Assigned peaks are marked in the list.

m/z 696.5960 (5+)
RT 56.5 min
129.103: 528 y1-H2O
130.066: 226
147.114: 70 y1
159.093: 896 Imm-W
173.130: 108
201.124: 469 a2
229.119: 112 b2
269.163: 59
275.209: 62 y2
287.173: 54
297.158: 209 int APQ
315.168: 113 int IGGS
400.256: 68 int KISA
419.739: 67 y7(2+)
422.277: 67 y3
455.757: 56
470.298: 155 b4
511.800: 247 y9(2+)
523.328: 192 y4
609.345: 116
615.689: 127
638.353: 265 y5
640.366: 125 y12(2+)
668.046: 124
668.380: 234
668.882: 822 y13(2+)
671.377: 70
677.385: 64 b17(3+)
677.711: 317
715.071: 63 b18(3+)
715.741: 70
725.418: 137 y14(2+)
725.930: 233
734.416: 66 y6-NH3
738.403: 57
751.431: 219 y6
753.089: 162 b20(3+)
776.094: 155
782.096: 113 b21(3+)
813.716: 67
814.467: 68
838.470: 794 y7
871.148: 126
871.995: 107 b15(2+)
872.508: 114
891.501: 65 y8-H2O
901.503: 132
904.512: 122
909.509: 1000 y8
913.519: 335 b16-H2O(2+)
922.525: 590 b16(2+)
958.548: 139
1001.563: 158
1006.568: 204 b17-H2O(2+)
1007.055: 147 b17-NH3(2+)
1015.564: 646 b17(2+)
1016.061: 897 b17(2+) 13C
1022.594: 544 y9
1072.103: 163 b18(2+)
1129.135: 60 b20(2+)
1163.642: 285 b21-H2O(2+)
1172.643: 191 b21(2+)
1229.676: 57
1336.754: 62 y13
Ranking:
1. DIKIKISAPQERLYSTWIGGSILASLDTFKK [99%]
Modified residues: none; Calculated mass: 3477.9235 Da; Backbone bonds with an ion: 18 of 30; Source protein: Beta-centractin (ACTR1B, P42025); Location: 325-355; Species: Homo sapiens; Precursor neutral mass: 3477.944 Da; Residues the ladder does not order: D1-I2, K3-I4, K5-S15

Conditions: The origin of the sample is Homo sapiens. Digestion protease: trypsin. Note that fragmentation was by HCD.